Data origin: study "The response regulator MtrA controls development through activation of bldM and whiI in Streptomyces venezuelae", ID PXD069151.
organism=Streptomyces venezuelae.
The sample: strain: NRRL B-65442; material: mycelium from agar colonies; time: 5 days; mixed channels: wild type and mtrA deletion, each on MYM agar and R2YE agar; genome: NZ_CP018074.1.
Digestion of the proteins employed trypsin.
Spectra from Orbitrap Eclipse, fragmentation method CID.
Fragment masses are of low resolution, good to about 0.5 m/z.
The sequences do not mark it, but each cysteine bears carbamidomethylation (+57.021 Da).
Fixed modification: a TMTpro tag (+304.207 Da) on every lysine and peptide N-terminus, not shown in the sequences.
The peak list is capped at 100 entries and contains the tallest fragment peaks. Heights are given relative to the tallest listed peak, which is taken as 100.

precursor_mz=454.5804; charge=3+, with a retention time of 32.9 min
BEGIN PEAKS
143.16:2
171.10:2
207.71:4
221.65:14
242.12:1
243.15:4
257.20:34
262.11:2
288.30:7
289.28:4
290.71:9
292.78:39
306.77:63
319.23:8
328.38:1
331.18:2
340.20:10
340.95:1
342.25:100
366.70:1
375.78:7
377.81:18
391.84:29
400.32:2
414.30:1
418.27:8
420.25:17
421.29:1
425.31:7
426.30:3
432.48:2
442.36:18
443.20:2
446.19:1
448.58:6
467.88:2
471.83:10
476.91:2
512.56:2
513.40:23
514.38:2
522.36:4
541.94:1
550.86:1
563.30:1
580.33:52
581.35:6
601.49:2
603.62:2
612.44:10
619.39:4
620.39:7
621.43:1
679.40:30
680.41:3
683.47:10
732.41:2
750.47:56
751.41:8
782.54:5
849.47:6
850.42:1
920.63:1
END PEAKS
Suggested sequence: HAVAVCTGSR
Certainty: 99%
PTMs: only the fixed ones; Chemical formula: C50[13C]7H97N17[15N]2O17S; Monoisotopic mass: 1360.7206 Da; Precursor mass error: -0.9 ppm; Bonds covered: 7 of 9; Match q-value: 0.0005; Protein match: Pyridine nucleotide-disulfide oxidoreductase (DEJ46_04085, A0A5P2AKQ6); Precursor neutral mass: 1360.719 Da; Stretches of unproven order: G8-R10
Marked peaks:
319.23  y3+
420.25  y4+
580.33  y5+
290.71  y5++
679.40  y6+
340.20  y6++
750.47  y7+
375.78  y7++
849.47  y8+
425.31  y8++
442.36  b1+
221.65  b1++
513.40  b2+
257.20  b2++
612.44  b3+
306.77  b3++
683.47  b4+
342.25  b4++
782.54  b5+
391.84  b5++
471.83  b6++
522.36  b7++
421.29  y4+ isotope
443.20  b1+ isotope
514.38  b2+ isotope
581.35  y5+ isotope
680.41  y6+ isotope
751.41  y7+ isotope
850.42  y8+ isotope